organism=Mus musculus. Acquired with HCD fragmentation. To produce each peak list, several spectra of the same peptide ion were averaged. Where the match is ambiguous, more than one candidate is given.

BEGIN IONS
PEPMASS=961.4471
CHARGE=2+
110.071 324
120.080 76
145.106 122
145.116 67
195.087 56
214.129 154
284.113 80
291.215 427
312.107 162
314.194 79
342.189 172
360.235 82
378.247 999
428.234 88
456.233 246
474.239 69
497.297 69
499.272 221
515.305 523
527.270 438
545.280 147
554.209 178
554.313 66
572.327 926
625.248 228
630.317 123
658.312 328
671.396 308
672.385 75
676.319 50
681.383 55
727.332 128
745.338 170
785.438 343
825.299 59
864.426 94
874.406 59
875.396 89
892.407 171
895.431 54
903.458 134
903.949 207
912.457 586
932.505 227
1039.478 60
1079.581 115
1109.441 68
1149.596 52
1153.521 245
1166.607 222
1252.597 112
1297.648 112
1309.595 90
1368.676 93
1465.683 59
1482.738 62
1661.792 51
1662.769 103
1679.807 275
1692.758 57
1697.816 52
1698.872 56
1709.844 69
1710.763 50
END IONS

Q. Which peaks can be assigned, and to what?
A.
378.247,y2
572.327,y4
912.457,prec-98(2+)
515.305,y3
527.270,b4-98
291.215,y1
785.438,y6
658.312,b5-98
110.071,imm H
671.396,y5
456.233,b3-98
1153.521,b9-98
625.248,b4
932.505,y7
1166.607,y9
554.209,b3
342.189,b2-98
892.407,b7-98
745.338,b6-98
312.107,b1
145.106,tag ion
1079.581,y8
1297.648,y10
1252.597,b10-98
1368.676,y11
360.235,y2-18
284.113,a1
120.080,imm F
497.297,y3-18
554.313,y4-18
1482.738,y12
1039.478,b8-98
195.087,internal GH

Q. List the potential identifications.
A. [iTRAQ4plex]-S[Phospho]QNAMSFFNVGHSK[iTRAQ4plex]
Confidence in the match: almost certain, 99%
Could also be: none close